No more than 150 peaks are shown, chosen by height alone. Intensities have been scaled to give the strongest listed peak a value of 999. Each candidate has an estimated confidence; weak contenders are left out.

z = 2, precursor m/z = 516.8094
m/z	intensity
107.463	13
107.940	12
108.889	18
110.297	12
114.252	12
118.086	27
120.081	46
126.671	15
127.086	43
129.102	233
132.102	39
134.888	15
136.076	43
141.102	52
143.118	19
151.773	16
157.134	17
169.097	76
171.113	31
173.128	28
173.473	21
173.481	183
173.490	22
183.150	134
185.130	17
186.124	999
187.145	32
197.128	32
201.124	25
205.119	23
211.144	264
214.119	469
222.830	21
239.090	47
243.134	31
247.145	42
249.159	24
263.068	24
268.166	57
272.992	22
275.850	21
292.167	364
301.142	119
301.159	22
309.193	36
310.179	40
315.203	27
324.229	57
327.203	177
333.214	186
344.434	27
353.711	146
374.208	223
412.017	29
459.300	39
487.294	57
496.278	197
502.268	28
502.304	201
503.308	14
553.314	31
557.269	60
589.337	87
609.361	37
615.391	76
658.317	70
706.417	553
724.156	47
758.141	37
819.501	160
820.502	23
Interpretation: NVLPLYKSV (0.99)
Mods: none; Molecular formula: C49H81N11O13; Calculated monoisotopic mass: 1031.6015 Da; Residues whose order the peaks leave open: N1-V2
Peak identities:
y1 118.09
y2 205.12
y3 333.21
y4 496.28
y5 609.36
y6 706.42
y6++ 353.71
y7 819.50
b2 214.12
b3 327.20
y3-H2O 315.20
b3-H2O 309.19
b3-NH3 310.18
a2 186.12
internal-LP-CO 183.15
internal-LP 211.14
internal-YK 292.17
internal-LPL 324.23
internal-PLY 374.21
internal-LPLY 487.29
internal-PLYK 502.30
internal-PLYKS 589.34
imm. Y 136.08
internal-PLYK iso1 503.31
y7 iso1 820.50

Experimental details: Species sampled: Homo sapiens. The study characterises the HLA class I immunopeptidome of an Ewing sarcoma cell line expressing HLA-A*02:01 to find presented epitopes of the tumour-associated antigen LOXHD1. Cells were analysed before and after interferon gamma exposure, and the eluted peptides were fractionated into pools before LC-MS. Experimental condition: run type: fraction series; strain: SK-N-MC expressing HLA-A*02:01; material: cells; health: Ewing sarcoma; treatment: untreated; extract: HLA class I peptides (bb7.2 immunoprecipitation); fraction: 1. No protease step here; the peptides were measured undigested. MS instrument: Orbitrap Fusion.